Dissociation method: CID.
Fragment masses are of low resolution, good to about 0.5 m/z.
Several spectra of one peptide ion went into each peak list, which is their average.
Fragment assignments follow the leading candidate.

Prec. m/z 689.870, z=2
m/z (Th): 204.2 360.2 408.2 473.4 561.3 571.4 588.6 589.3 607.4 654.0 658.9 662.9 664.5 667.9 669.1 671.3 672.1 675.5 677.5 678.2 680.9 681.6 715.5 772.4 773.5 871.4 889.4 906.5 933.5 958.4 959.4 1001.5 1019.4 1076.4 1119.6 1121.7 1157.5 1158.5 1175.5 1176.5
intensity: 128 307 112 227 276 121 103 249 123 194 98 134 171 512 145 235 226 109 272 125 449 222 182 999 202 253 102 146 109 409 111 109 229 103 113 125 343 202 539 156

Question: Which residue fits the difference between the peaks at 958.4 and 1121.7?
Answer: Delta = 163.3; match: tyrosine (Y) (residue mass 163.1).

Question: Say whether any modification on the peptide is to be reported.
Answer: Nope.

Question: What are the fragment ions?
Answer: 204.2 y2, 360.2 y4, 473.4 y5, 715.5 y7, 772.4 y8, 871.4 y9, 958.4 y10, 1121.7 y11, 561.3 y11++, 607.4 b6, 664.5 b7, 906.5 b9, 1019.4 b10, 1076.4 b11, 1175.5 b12, 589.3 b6-H2O, 889.4 b9-NH3, 1001.5 b10-H2O, 1157.5 b12-H2O, 680.9 p-H2O++, 773.5 y8 iso1, 959.4 y10 iso1, 1158.5 b12-H2O iso1, 1176.5 b12 iso1

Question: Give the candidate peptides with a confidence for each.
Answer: ASVYSVGNQIGVGK (99%)